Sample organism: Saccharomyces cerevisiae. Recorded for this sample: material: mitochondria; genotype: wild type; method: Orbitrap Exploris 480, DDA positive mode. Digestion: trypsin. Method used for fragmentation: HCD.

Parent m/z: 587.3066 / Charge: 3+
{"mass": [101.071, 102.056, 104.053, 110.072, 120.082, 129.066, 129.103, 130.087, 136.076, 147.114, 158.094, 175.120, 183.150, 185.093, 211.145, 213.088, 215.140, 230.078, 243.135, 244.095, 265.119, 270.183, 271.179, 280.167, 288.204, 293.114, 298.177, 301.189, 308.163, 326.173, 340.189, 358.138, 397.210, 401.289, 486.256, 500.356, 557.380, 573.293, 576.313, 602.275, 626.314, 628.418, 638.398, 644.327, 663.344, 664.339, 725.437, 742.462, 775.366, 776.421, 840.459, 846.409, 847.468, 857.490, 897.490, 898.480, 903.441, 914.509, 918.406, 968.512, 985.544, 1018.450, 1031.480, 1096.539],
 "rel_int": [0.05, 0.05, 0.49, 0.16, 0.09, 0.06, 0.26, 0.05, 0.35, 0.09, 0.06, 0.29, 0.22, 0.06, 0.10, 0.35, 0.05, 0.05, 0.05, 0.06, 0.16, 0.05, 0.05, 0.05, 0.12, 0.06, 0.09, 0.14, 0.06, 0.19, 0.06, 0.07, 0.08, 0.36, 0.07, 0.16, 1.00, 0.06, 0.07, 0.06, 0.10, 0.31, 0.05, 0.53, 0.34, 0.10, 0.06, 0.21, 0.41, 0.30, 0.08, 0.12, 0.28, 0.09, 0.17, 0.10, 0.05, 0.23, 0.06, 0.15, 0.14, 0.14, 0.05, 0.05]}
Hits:
  KELDSAMAGDNAGVLLR (99%)
PTMs: none; Elemental formula: C73H126N22O26S; Precursor mass error: +2.6 ppm; Share of listed intensity explained: 60%; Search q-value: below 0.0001; Source protein: Elongation factor Tu, mitochondrial (TUF1, P02992); Residues: 303-319; Species: Saccharomyces cerevisiae; Order taken from the database: K1-D4
Marked peaks:
y1 175.120
y2 288.204
y3 401.289
y4 500.356
y5 557.380
y6 628.418
y7 742.462
y8 857.490
y9 914.509
y10 985.544
b4 486.256
b5 573.293
b6 644.327
b7 775.366
b8 846.409
b9 903.441
b10 1018.450
b12 2+ 602.275
y1-NH3 158.094
y2-NH3 271.179
y7-NH3 725.437
y8-NH3 840.459
y9-NH3 897.490
y10-NH3 968.512
b6-H2O 626.314
internal-AG-CO 101.071
internal-AG 129.066
internal-EL-CO 215.140
internal-DN 230.078
internal-EL 243.135
internal-AGD 244.095
internal-GVL 270.183
internal-AGDN 358.138
imm. E 102.056
imm. M 104.053